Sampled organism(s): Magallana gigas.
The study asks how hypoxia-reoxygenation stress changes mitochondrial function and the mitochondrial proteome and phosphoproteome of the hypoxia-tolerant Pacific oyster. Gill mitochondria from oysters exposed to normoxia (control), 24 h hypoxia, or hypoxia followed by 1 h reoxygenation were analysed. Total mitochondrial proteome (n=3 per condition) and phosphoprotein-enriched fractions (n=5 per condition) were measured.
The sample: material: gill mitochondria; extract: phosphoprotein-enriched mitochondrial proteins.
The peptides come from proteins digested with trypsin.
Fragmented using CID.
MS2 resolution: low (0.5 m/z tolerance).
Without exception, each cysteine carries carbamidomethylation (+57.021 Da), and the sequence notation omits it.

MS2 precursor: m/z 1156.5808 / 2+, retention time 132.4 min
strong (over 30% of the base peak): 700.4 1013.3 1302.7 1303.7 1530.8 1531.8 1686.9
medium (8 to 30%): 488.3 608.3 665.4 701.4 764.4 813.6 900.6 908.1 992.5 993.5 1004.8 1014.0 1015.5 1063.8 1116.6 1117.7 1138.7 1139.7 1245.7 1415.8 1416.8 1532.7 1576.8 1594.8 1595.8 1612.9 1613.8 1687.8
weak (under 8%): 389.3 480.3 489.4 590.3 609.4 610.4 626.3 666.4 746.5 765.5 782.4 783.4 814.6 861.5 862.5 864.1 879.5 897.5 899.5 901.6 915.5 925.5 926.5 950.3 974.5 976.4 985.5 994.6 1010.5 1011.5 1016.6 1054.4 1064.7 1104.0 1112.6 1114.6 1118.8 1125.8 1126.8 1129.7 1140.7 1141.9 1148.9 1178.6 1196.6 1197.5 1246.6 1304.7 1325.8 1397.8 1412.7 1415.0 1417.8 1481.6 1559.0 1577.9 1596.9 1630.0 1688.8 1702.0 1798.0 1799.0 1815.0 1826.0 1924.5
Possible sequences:
#1 EGTPLQGVDLGETDSLPDVLEK (99%)
Molecular formula: C99H162N24O39; Calculated monoisotopic mass: 2311.1431 Da; Precursor error: +1.7 ppm; Matched intensity: 71%; Cleavages seen: 16 of 21; Stretches of unproven order: E1-G2, P4-L5, P17-D18, L20-K22
Assignments:
m/z 389.3: y3 +LEK
m/z 488.3: y4 +V
m/z 700.4: y6 +PD
m/z 813.6: y7 +L
m/z 900.6: y8 +S
m/z 1015.5: y9 +D
m/z 1116.6: y10 +T
m/z 1245.7: y11 +E
m/z 1302.7: y12 +G
m/z 1415.8: y13 +L
m/z 1530.8: y14 +D
m/z 1630.0: y15 +V
m/z 1686.9: y16 +G
m/z 1815.0: y17 +Q
m/z 908.1: y17^2
m/z 1013.3: y19^2 +PL
m/z 1063.8: y20^2 +T
m/z 626.3: b6
m/z 782.4: b8 +GV
m/z 897.5: b9 +D
m/z 1010.5: b10 +L
m/z 1196.6: b12 +GE
m/z 1412.7: b14 +TD
m/z 1397.8: y13-H2O
m/z 480.3: b5-H2O
m/z 608.3: b6-H2O
m/z 665.4: b7-H2O
m/z 764.4: b8-H2O
m/z 879.5: b9-H2O
m/z 992.5: b10-H2O
m/z 1178.6: b12-H2O
m/z 1481.6: b15-H2O
m/z 1594.8: b16-H2O
m/z 1612.9: b16 or y15-NH3
m/z 489.4: y4 isotope
m/z 701.4: y6 isotope
m/z 783.4: b8 isotope
m/z 814.6: y7 isotope
m/z 901.6: y8 isotope
m/z 1011.5: b10 isotope
m/z 1016.6: y9 isotope
m/z 1117.7: y10 isotope
m/z 1246.6: y11 isotope
m/z 1303.7: y12 isotope
m/z 1416.8: y13 isotope
m/z 1531.8: y14 isotope
m/z 1687.8: y16 isotope